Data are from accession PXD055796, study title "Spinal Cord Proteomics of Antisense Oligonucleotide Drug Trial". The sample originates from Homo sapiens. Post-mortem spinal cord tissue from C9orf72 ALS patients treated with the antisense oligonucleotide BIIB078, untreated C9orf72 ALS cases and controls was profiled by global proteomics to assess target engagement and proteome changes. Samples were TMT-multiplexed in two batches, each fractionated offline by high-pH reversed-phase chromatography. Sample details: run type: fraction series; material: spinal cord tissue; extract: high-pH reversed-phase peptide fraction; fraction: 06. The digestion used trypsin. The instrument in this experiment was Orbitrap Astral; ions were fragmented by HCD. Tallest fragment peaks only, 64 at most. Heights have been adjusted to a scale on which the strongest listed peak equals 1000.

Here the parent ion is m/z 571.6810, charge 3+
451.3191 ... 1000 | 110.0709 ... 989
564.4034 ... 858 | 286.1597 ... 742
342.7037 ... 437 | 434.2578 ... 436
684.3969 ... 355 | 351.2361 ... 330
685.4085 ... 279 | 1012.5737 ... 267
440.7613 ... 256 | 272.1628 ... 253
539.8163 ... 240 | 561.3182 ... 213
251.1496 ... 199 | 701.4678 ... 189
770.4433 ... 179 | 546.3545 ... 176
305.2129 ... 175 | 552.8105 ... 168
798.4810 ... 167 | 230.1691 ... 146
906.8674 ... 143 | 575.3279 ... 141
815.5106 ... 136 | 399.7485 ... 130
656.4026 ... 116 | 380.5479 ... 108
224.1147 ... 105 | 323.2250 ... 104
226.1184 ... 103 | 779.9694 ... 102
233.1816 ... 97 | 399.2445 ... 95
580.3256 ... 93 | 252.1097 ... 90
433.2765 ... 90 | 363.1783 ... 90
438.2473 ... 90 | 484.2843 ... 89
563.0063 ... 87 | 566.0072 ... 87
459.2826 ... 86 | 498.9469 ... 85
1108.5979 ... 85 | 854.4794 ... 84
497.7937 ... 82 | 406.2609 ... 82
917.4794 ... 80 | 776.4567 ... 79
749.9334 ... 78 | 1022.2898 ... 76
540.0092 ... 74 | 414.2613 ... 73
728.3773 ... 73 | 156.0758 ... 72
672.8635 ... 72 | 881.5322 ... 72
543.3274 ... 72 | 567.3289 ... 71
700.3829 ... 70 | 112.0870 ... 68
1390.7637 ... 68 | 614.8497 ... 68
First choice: (tmtpro)-EHLLTNHLK(tmtpro) - confident, 99%
Modifications: a TMTpro tag on the N-terminus and a TMTpro tag on K9
Explained intensity: 64%
Bond coverage: 8 of 8
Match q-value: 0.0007
From protein: RNA-binding protein RO60 (RO60, P10155)
Position in protein: 256-264
Peaks accounted for: 451.3191 -> y1 | 564.4034 -> y2 | 701.4678 -> y3 | 351.2361 -> y3(2+) | 815.5106 -> y4 | 434.2578 -> b1 | 286.1597 -> b2(2+) | 684.3969 -> b3 | 342.7037 -> b3(2+) | 399.2445 -> b4(2+) | 1012.5737 -> b6 | 575.3279 -> b7(2+) | 798.4810 -> y4-NH3 | 399.7485 -> y4-NH3(2+) | 440.7613 -> b5-H2O(2+) | 497.7937 -> b6-H2O(2+) | 406.2609 -> a1 | 543.3274 -> a2 | 656.4026 -> a3 | 566.0072 -> precursor-NH3(3+) | 224.1147 -> int. NH-CO | 251.1496 -> int. HL | 252.1097 -> int. NH | 110.0709 -> immonium H | 305.2129 -> intact tag